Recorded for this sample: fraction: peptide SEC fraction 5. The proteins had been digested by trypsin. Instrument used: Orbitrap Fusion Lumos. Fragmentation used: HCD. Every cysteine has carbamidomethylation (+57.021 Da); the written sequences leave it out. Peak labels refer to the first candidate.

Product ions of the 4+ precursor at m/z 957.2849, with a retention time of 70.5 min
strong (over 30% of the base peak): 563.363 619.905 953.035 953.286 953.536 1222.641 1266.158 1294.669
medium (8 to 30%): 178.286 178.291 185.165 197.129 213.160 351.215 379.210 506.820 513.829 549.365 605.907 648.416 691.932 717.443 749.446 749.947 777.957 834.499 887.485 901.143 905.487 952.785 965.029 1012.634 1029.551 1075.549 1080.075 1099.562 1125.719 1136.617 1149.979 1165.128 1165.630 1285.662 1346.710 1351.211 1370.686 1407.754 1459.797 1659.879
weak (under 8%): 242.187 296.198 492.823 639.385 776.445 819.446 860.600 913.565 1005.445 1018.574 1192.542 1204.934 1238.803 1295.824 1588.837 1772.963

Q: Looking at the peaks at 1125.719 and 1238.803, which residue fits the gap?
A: The residue mass of leucine or isoleucine (L/I) is 113.084, which matches the gap of 113.084.

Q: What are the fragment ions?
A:
185.17 → internal VL-CO
197.13 → internal PV
213.16 → internal VL
242.19 → y2-H2O
296.20 → internal PVV
351.22 → a4
379.21 → b4
506.82 → b10++
563.36 → b11++
619.91 → b12++
639.39 → y5
648.42 → b13++
691.93 → b14++
717.44 → b7
749.45 → b15++
749.95 → b15++ iso1
776.45 → y6
777.96 → b16++
834.50 → b17++
887.49 → y7-H2O
901.14 → y25+++
905.49 → y7
913.57 → b9
952.79 → parent-H2O++++
953.04 → parent-NH3++++
953.29 → parent-NH3++++ iso1
953.54 → parent-NH3++++ iso2
965.03 → y17++
1012.63 → b10
1018.57 → y8
1029.55 → y18++
1080.08 → y19++
1125.72 → b11
1136.62 → y20++
1149.98 → y32+++
1165.13 → y21++
1165.63 → y21++ iso1
1222.64 → y22++
1238.80 → b12
1266.16 → y23++
1285.66 → y24-H2O++
1294.67 → y24++
1295.82 → b13
1346.71 → y11
1351.21 → y25++
1407.75 → y26++
1459.80 → y12
1588.84 → y13
1659.88 → y14
1772.96 → y15

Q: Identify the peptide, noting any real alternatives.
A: GLAHPLKPVVLLGSN[Deamidated]GLTEGVLAEIEQALEHHELIK - 0.99

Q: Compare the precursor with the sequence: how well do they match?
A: That is an error of +1.7 ppm, since the calculated m/z is 957.2833.

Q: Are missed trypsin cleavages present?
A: No.